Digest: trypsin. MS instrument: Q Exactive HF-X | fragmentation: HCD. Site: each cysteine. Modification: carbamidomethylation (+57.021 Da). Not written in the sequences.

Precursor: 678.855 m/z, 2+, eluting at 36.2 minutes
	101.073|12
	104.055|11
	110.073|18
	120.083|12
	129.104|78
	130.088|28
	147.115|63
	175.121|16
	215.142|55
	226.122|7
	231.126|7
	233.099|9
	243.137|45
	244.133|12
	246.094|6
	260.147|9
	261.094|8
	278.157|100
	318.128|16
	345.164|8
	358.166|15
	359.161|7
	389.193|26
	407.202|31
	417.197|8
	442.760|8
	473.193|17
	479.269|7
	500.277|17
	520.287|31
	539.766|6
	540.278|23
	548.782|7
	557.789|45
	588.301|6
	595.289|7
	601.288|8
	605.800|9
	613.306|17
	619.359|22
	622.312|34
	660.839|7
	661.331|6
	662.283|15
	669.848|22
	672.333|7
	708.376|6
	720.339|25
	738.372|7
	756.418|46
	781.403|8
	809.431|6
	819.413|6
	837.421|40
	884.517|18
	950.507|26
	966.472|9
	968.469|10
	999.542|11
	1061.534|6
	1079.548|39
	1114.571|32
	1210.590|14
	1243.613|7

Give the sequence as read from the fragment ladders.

The precursor sits at m/z 678.855 with charge 2+, so the neutral mass is 1355.695 Da.

y ions: C-terminus first, starting mass water plus a proton (19.018):
y1 147.115: +128.097 = K
y2 278.157: +131.042 = M
y3 407.202: +129.045 = E
y4 520.287: +113.085 = L/I
y5 619.359: +99.072 = V
y6 756.418: +137.059 = H
y7 884.517: +128.099 = K
y8 999.542: +115.025 = D
y9 1114.571: +115.029 = D
y10 1243.613: +129.042 = E
How far from the last y ion to MH+? 113.09 = L/I

b series, N-terminal residue first, counted from a proton (1.007):
b2 243.137: +242.130 = a gap, perhaps E + L/I, or K + N
b3 358.166: +115.029 = D
b4 473.193: +115.027 = D
b5 601.288: +128.095 = K
b7 837.421: +236.133 = a gap, perhaps H + V
b8 950.507: +113.086 = L/I
b9 1079.548: +129.041 = E
b10 1210.590: +131.042 = M
What remains between the final b ion and the whole peptide (MH+, less water)? 128.10 = K

Peptide: LEDDKHVIEMK | calculated mass: 1355.676 Da. These steps cannot tell L from I.

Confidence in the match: confident, 99%
Assigned peaks:
* 104.055 = imm M
* 110.073 = imm H
* 129.104 = y1-H2O+
* 130.088 = y1-NH3+
* 147.115 = y1+
* 215.142 = a2+
* 233.099 = internal EM-CO
* 243.137 = b2+
* 244.133 = internal DK
* 260.147 = y2-H2O+
* 261.094 = internal EM
* 278.157 = y2+
* 358.166 = b3+
* 359.161 = internal DDK
* 389.193 = y3-H2O+
* 407.202 = y3+
* 442.760 = y7++
* 473.193 = b4+
* 479.269 = internal HVIE
* 500.277 = y8++
* 520.287 = y4+
* 540.278 = b9++
* 548.782 = y9-H2O++
* 557.789 = y9++
* 601.288 = b5+
* 605.800 = b10++
* 613.306 = y10-H2O++
* 619.359 = y5+
* 622.312 = y10++
* 669.848 = precursor-H2O++
* 720.339 = b6-H2O+
* 756.418 = y6+
* 809.431 = a7+
* 819.413 = b7-H2O+
* 837.421 = b7+
* 884.517 = y7+
* 950.507 = b8+
* 999.542 = y8+
* 1061.534 = b9-H2O+
* 1079.548 = b9+
* 1114.571 = y9+
* 1210.590 = b10+
* 1243.613 = y10+